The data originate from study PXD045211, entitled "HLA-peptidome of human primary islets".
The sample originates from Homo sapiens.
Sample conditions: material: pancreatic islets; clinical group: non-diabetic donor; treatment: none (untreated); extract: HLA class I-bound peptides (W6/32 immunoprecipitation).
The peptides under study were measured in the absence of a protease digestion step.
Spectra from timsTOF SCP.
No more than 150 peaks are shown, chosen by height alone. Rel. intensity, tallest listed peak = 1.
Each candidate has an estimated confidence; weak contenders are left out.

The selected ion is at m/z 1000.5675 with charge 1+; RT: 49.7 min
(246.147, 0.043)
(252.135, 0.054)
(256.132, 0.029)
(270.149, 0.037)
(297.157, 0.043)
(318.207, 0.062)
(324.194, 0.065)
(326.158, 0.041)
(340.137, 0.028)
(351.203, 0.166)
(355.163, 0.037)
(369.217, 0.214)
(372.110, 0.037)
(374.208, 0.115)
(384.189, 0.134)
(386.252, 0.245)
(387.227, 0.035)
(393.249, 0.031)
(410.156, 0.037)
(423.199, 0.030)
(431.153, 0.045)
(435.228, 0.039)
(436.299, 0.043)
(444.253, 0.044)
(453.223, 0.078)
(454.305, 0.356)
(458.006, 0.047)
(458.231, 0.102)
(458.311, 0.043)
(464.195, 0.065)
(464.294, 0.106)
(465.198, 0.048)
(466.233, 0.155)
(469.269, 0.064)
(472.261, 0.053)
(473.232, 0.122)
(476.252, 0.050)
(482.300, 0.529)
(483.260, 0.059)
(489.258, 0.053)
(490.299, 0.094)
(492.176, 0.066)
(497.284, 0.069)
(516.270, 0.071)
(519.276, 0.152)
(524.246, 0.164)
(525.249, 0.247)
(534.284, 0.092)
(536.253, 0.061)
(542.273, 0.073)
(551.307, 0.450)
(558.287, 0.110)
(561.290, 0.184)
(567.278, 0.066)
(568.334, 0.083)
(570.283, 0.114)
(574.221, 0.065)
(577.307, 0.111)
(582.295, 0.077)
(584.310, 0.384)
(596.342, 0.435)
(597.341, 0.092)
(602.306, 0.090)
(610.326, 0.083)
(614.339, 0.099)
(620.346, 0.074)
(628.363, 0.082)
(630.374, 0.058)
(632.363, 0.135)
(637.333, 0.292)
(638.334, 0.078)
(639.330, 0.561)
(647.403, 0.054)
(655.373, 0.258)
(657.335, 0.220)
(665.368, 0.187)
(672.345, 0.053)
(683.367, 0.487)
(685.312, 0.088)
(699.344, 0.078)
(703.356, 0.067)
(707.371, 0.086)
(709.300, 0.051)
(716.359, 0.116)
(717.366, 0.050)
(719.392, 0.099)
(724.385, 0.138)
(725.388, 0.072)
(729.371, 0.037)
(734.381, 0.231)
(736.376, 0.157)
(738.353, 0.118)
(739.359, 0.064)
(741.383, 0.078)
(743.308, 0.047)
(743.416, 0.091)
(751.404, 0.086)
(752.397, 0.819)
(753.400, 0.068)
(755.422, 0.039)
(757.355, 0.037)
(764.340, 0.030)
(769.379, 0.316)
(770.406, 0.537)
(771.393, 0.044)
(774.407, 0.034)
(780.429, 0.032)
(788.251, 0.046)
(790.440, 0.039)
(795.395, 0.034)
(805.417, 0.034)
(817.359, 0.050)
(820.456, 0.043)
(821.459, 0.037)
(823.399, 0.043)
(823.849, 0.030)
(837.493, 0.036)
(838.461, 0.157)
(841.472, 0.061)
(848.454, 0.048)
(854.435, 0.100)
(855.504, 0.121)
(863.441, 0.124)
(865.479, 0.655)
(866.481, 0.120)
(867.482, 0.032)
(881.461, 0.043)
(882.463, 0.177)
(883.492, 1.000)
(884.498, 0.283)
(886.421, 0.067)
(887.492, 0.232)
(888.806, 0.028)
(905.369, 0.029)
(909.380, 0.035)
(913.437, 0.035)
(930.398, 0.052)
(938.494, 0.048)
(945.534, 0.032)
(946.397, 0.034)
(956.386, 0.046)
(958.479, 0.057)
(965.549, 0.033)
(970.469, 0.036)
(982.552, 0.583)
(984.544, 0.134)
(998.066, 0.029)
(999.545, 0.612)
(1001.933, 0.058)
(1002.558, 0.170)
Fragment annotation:
- 318.207: y3
- 519.276: y5
- 632.363: y6
- 719.392: y7
- 790.440: y8
- 887.492: y9
- 369.217: b4
- 482.300: b5
- 596.342: b6
- 683.367: b7
- 770.406: b8
- 883.492: b9
- 387.227: y4-H2O
- 614.339: y6-H2O
- 464.294: b5-H2O
- 665.368: b7-H2O
- 752.397: b8-H2O
- 865.479: b9-H2O
- 454.305: a5
- 655.373: a7
- 855.504: a9
- 982.552: parent-H2O
- 256.132: internal PAS
- 483.260: internal PASLN
- 570.283: internal PASLNS
- 597.341: b6 isotope
- 753.400: b8-H2O isotope
- 866.481: b9-H2O isotope
- 867.482: b9-H2O 2nd isotope
- 884.498: b9 isotope
Candidates:
1. LPASLNSSIV | 99%
Mods: none
Precursor error: +0.2 ppm
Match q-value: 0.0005
Protein's organism: Homo sapiens